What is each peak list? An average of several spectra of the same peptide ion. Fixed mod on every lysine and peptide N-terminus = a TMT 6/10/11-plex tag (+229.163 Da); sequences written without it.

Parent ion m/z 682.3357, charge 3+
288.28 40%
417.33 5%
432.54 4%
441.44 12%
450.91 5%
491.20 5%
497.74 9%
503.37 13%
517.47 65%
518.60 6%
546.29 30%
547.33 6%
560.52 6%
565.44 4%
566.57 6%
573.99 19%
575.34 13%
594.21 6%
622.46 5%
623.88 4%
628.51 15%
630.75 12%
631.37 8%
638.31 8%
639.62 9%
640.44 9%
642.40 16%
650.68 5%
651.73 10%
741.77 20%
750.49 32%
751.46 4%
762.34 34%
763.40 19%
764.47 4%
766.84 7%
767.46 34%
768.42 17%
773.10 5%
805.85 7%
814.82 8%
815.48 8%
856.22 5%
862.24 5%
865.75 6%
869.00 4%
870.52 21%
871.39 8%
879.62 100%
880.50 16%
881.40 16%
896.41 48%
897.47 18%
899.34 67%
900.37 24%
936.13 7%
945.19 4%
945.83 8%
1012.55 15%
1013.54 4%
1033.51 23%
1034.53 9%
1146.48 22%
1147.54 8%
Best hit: NFFEEHLHTDEEIR
How sure: 99%
Chemical formula: C88[13C]4H134N23[15N]O29; Calculated monoisotopic mass: 2043.9853 Da; Intensity explained: 76%; Cleavages seen: 11 of 13; Order taken from the database: N1-F2, T9-D10
Ion assignments:
- y2+, 288.28
- y3+, 417.33
- y7-H2O++, 441.44
- b2+, 491.20
- y8-H2O++, 497.74
- b6++, 517.47
- y4+, 546.29
- y4+ isotope, 547.33
- b7++, 573.99
- y9++, 575.34
- b3+, 638.31
- y10++, 639.62
- b8++, 642.40
- b10++, 750.49
- y6+, 762.34
- y6+ isotope, 763.40
- b4+, 767.46
- b4+ isotope, 768.42
- b11-H2O++, 805.85
- b11++, 814.82
- b12-H2O++, 870.52
- b12++, 879.62
- b5+, 896.41
- b5+ isotope, 897.47
- y7+, 899.34
- y7+ isotope, 900.37
- b13++, 936.13
- y8+, 1012.55
- y8+ isotope, 1013.54
- b6+, 1033.51
- b6+ isotope, 1034.53
- b7+, 1146.48
- b7+ isotope, 1147.54

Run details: In terms of species, the sample is from Zea mays. Precursor fragmentation: CID. Fragment tolerance: 0.5 m/z.